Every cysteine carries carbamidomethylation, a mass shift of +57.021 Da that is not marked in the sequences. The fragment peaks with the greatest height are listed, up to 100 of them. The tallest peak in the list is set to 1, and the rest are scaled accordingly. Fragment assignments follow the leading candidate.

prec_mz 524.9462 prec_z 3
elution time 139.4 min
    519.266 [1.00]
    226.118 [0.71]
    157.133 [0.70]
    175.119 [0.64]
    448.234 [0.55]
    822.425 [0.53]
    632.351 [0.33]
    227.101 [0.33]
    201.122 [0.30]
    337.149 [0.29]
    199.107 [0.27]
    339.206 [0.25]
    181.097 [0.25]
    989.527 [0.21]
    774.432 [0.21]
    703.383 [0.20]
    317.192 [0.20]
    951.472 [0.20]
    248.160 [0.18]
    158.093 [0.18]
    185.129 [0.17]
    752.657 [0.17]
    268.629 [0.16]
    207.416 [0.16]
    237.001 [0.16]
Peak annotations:
ion	m/z
int. AL-CO	157.133
y1-NH3	158.093
y1	175.119
int. AL	185.129
b2	201.122
int. PQ	226.118
y3	317.192
y4	448.234
y5	519.266
y6	632.351
y7	703.383
y8	774.432
ID: LSMPQLEAALAMAAR
Confidence: 99%
Modified residues: none; Calculated mass: 1571.8164 Da; Mass error: +0.3 ppm; Explained intensity: 62%; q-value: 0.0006; Organism: Cupriavidus metallidurans

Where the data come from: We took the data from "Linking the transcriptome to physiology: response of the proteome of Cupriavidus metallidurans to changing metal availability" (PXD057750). The sample was sourced from Cupriavidus metallidurans CH34. Experimental condition: medium: Tris-buffered mineral salt medium with sodium gluconate. The enzyme used for digestion was trypsin. Instrument: Orbitrap Exploris 480, HCD.